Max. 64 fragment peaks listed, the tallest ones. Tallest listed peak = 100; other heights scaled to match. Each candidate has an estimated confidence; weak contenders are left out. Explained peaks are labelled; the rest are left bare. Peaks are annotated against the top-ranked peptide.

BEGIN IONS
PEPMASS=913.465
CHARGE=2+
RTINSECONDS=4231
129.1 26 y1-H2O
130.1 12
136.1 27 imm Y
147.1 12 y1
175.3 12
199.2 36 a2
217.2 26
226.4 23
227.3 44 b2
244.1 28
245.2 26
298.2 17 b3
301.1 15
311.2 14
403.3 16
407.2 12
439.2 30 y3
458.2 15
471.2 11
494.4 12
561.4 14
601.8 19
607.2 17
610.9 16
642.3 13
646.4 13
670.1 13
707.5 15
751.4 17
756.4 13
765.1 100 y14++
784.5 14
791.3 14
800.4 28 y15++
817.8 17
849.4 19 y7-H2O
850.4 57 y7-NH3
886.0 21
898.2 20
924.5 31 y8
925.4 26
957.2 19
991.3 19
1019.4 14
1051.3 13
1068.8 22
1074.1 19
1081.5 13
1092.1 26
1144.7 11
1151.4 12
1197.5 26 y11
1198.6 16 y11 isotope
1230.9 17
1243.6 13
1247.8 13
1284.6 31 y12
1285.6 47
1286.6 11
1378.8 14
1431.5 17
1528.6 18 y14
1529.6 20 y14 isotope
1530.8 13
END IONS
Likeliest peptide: LLAPFSGSEGSELVYEK
Estimated confidence: secure
Mods: none; Intensity explained: 40%; Protein: Poly(ADP-ribose) polymerase family member 9 L homeolog isoform X1 (parp9.L, A0A1L8EV64); Protein's organism: Xenopus laevis; Order not fixed by the main ion series: P4-F5, G7-E9, G10-V14, Y15-E16

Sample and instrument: Sample species: Xenopus laevis. Recorded for this sample: material: egg extract; extract: biotinylated H3.3 N-terminal tail peptide pull-down, streptavidin beads. Proteolytic enzyme: trypsin. The instrument was Orbitrap Fusion, and the fragmentation method was HCD. The fragment scans are low resolution (about ±0.5 m/z).